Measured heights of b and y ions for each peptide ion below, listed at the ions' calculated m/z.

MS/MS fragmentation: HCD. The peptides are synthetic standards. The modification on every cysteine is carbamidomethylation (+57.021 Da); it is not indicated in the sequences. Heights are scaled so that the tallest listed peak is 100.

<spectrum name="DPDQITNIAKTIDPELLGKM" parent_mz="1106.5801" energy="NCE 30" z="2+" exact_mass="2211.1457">
<mz>213.087 278.153 328.114 335.175 448.259 456.173 561.343 569.257 670.304 690.385 713.365 784.347 787.438 822.455 826.412 878.997 882.954 897.431 902.465 939.496 943.027 968.468 1000.540 1015.549 1049.067 1096.563 1116.597 1197.611 1244.692 1310.695 1315.729 1425.722 1428.813 1542.856 1643.904 1764.901 1877.985</mz>
<intensity>6 20 10 38 23 41 12 30 11 2 1 9 100 2 5 2 6 25 10 4 6 10 4 4 25 2 12 6 9 19 16 36 4 5 5 2 2</intensity>
<ann>"b2" "y2" "b3" "y3" "y4" "b4" "y5" "b5" "b6" "y6" "b13^2+" "b7" "y7" "y15^2+" "b15^2+" "y16^2+" "b16^2+" "b8" "y8" "b17^2+" "y17^2+" "b9" "y18^2+" "y9" "y19^2+" "b10" "y10" "b11" "y11" "b12" "y12" "b13" "y13" "y14" "y15" "b16" "b17"</ann>
</spectrum>

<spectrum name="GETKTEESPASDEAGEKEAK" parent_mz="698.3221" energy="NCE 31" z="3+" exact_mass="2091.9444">
<mz>147.113 187.071 218.150 288.119 331.179 347.193 366.698 416.214 431.219 431.693 475.287 480.219 488.733 515.738 517.262 532.249 559.254 567.767 604.330 616.294 646.304 659.810 661.352 681.289 724.331 732.389 775.347 788.852 839.376 861.431 862.379 903.424 938.408 953.947 973.927 976.458 1030.469 1063.490 1117.501 1134.527 1231.580 1232.528 1618.672</mz>
<intensity>20 30 71 10 8 12 22 7 29 10 18 24 19 19 14 50 11 5 8 95 15 39 79 7 21 77 34 18 85 36 100 17 41 16 16 42 26 72 9 20 19 22 6</intensity>
<ann>"y1" "b2" "y2" "b3" "y6^2+" "y3" "y7^2+" "b4" "y8^2+" "b8^2+" "y4" "b9^2+" "y9^2+" "b10^2+" "b5" "y10^2+" "b11^2+" "y11^2+" "y5" "y12^2+" "b6" "y13^2+" "y6" "b13^2+" "y14^2+" "y7" "b7" "y15^2+" "y16^2+" "y8" "b8" "y17^2+" "b18^2+" "y18^2+" "b19^2+" "y9" "b10" "y10" "b11" "y11" "y12" "b12" "b16"</ann>
</spectrum>

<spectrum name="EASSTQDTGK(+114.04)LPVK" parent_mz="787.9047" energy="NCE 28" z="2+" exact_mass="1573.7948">
<mz>147.113 201.087 246.181 288.119 343.234 456.318 476.199 600.833 604.257 644.349 687.865 698.456 719.284 755.477 856.525 971.552 1099.611 1200.658 1232.575 1287.690 1374.722</mz>
<intensity>20 13 6 7 100 28 5 10 4 4 19 8 7 30 44 56 39 25 14 11 8</intensity>
<ann>"y1" "b2" "y2" "b3" "y3" "y4" "b5" "y10^2+" "b6" "y11^2+" "y12^2+" "y5" "b7" "y6" "y7" "y8" "y9" "y10" "b11" "y11" "y12"</ann>
</spectrum>